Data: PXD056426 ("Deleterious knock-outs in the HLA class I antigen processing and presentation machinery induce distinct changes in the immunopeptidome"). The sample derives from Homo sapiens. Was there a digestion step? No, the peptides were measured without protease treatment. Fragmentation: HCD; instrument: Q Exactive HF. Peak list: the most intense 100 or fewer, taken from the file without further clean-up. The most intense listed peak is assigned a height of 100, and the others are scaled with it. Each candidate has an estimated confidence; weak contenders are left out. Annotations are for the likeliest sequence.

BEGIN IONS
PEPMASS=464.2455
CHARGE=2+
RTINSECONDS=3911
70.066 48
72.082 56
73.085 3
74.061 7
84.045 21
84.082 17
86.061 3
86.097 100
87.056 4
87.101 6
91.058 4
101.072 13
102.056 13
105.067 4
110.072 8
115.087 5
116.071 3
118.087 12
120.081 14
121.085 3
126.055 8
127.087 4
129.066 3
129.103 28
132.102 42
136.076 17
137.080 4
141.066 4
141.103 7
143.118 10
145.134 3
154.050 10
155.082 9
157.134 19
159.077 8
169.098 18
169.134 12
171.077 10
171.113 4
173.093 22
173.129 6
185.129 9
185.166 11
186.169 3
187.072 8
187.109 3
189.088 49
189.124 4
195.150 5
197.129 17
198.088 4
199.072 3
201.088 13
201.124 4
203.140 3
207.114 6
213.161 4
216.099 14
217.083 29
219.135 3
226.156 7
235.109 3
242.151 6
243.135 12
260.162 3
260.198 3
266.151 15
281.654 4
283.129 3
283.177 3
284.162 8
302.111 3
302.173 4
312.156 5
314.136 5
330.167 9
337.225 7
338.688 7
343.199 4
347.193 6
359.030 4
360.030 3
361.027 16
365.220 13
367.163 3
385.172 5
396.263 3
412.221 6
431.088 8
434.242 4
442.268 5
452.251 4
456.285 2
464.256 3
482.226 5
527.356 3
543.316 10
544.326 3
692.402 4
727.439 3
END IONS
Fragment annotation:
| m/z | ion |
|---|---|
| 132.102 | y1 +L |
| 260.162 | y2 +Q |
| 347.193 | y3 +S |
| 543.316 | y5 +PV |
| 217.083 | b2 +SE |
| 314.136 | b3 +P |
| 385.172 | b4 +A |
| 482.226 | b5 +P |
| 242.151 | y2-H2O |
| 243.135 | y2-NH3 |
| 330.167 | y3-NH3 |
| 199.072 | b2-H2O |
| 367.163 | b4-H2O |
| 189.088 | a2 |
| 266.151 | int. PAP |
| 284.162 | int. PVS |
| 365.220 | int. PAPV |
| 412.221 | int. PVSQ |
| 452.251 | int. PAPVS |
| 70.066 | immonium P |
| 72.082 | immonium V |
| 84.045 | immonium E-H2O |
| 86.097 | immonium L/I |
| 101.072 | immonium Q |
| 102.056 | immonium E |
| 73.085 | immonium V iso1 |
| 87.101 | immonium L/I iso1 |
ID: SEPAPVSQL - very strong
PTMs: none | Molecular formula: C40H66N10O15 | Theoretical neutral mass: 926.4709 Da | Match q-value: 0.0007 | Protein's organism: Homo sapiens | Residues the ladder does not order: S1-E2